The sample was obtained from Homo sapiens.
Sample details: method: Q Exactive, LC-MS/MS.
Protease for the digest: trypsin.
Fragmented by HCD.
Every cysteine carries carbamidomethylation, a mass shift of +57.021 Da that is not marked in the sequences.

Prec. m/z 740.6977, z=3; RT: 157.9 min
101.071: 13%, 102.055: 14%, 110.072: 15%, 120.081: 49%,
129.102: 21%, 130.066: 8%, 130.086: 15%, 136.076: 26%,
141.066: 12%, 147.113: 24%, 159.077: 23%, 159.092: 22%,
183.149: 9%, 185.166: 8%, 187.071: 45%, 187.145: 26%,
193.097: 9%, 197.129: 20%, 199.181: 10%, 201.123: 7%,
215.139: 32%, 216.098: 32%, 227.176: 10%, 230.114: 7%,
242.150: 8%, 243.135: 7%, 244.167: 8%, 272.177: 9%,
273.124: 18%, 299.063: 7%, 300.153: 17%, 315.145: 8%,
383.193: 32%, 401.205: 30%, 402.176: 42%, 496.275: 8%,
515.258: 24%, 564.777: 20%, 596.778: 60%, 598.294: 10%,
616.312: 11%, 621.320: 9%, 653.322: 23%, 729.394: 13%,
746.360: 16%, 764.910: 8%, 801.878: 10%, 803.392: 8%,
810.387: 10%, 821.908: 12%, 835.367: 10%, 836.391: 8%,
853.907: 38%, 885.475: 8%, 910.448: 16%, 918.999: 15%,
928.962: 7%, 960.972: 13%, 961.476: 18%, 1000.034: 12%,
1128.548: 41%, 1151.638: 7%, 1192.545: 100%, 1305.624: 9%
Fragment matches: 147.113 y1+ | 835.367 y6+ | 1192.545 y9+ | 596.778 y9++ | 1305.624 y10+ | 653.322 y10++ | 746.360 y11++ | 810.387 y12++ | 853.907 y13++ | 910.448 y14++ | 960.972 y15++ | 187.071 b2+ | 300.153 b3+ | 401.205 b4+ | 129.102 y1-H2O+ | 130.086 y1-NH3+ | 1128.548 y9-CH4SO+ | 564.777 y9-CH4SO++ | 621.320 y10-CH4SO++ | 801.878 y12-NH3++ | 821.908 y13-CH4SO++ | 383.193 b4-H2O+ | 496.275 b5-H2O+ | 159.077 a2+ | 187.145 internal IT-CO | 197.129 internal IT-H2O | 201.123 internal LS | 215.139 internal IT | 216.098 internal SQ | 243.135 internal EI | 315.145 internal QW | 402.176 internal SQW | 101.071 imm Q | 102.055 imm E | 159.092 imm W | 961.476 y15++ iso1
Sequence: GEITLSQWIPLM(+15.99)EENCRK (99%)
Modified residues: oxidation on M12
Bonds covered: 10 of 17
Source protein: Bifunctional epoxide hydrolase 2 (EPHX2, P34913)
Taxon: Homo sapiens
Measured neutral mass: 2219.071 Da